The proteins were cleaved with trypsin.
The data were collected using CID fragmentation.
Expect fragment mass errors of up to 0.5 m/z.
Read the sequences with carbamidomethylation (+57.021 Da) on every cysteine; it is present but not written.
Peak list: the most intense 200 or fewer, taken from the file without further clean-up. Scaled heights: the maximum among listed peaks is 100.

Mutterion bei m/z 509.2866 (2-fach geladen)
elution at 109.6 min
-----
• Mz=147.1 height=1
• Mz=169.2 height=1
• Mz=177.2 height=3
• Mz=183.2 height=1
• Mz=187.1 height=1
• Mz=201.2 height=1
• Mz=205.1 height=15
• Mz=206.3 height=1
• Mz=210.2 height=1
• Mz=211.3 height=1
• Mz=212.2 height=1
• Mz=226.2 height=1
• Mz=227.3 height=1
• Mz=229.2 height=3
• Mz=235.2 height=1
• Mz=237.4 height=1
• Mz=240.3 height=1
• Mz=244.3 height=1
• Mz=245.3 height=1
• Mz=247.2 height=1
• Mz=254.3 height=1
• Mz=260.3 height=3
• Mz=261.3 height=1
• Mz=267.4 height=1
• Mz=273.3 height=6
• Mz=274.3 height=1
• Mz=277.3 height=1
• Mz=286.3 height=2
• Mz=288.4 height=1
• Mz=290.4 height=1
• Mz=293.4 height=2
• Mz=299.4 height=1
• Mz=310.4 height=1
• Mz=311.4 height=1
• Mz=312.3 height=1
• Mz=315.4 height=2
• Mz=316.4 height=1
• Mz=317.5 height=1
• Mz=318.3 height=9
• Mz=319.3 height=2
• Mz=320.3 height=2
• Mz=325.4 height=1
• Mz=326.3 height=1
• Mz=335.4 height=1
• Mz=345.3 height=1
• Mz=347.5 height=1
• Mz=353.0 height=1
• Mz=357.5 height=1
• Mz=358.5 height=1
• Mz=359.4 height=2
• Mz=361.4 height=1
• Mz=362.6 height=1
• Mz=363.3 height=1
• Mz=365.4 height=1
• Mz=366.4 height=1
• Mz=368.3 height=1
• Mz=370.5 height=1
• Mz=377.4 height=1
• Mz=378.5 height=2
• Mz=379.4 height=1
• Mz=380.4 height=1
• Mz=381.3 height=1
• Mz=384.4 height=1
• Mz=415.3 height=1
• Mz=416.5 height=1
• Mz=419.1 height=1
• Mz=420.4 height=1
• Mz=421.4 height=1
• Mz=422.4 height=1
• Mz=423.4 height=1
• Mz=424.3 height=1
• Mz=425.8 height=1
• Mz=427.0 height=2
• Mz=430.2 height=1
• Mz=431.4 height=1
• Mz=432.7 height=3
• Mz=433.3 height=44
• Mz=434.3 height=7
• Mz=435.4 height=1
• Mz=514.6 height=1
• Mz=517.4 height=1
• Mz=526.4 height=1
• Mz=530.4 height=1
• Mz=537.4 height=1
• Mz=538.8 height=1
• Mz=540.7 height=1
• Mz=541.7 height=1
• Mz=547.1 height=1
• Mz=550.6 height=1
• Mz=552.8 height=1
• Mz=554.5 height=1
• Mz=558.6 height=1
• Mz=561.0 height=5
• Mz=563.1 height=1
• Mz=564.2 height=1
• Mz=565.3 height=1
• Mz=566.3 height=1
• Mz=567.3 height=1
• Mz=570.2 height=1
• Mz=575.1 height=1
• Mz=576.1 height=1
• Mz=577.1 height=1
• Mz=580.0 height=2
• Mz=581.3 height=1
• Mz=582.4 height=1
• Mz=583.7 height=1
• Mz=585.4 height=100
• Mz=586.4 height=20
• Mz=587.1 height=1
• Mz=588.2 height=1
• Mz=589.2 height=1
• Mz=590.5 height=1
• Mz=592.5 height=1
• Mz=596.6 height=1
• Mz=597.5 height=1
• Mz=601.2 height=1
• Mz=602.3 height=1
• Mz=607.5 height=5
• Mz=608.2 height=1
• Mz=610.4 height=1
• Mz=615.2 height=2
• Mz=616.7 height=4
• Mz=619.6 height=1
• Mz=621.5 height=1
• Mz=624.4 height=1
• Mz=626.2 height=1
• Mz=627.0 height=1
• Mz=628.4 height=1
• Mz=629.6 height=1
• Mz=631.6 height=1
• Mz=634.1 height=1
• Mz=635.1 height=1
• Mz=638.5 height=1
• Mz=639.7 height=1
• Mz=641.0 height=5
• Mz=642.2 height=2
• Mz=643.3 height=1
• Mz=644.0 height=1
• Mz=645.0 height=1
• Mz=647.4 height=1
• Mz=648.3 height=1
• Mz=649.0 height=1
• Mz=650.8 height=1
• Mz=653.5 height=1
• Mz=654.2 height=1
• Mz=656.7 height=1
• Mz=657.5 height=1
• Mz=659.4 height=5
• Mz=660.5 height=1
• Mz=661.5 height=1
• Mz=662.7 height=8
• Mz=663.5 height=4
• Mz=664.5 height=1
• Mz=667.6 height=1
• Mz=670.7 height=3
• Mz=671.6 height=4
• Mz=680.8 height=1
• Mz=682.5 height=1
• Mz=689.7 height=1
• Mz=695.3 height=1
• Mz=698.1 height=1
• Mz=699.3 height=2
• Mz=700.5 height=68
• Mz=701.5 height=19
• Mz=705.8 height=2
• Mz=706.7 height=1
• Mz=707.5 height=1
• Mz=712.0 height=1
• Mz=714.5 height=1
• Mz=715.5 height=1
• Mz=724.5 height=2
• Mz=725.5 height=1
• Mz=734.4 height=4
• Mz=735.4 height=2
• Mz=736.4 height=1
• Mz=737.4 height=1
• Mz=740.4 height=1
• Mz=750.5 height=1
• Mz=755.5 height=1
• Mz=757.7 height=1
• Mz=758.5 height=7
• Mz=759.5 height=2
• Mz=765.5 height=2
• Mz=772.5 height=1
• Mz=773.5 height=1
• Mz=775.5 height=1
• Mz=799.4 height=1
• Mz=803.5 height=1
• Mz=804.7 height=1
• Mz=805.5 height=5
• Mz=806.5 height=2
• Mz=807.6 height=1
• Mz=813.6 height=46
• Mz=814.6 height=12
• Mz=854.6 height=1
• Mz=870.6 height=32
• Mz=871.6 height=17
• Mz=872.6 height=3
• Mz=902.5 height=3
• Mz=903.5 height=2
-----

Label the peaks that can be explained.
{"260.3": "y2 +LK", "585.4": "y5 +PEV", "293.4": "y5^2", "700.5": "y6 +D", "813.6": "y7 +L", "870.6": "y8 +G", "205.1": "b2 +FG", "318.3": "b3 +L", "433.3": "b4 +D", "659.4": "b6 +PE", "758.5": "b7 +V", "871.6": "b8 +L", "177.2": "a2", "434.3": "b4+i", "586.4": "y5+i", "660.5": "b6+i", "701.5": "y6+i", "759.5": "b7+i", "814.6": "y7+i", "872.6": "b8+i"}

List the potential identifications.
FGLDPEVLK (prob. 0.99)

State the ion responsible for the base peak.
At m/z 585.4: y5, corresponding to the last 5 residues (PEVLK), charge 1+.

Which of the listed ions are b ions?
b2, b3, b4, b6, b7 and b8.

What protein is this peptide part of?
tRNA methyltransferase (B9G79_10320, A0A1Z3N8Y1, Bdellovibrio bacteriovorus), residues 213 to 221.

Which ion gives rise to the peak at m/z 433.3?
m/z 433.3 = b4; the first 4 residues (FGLD), charge 1+.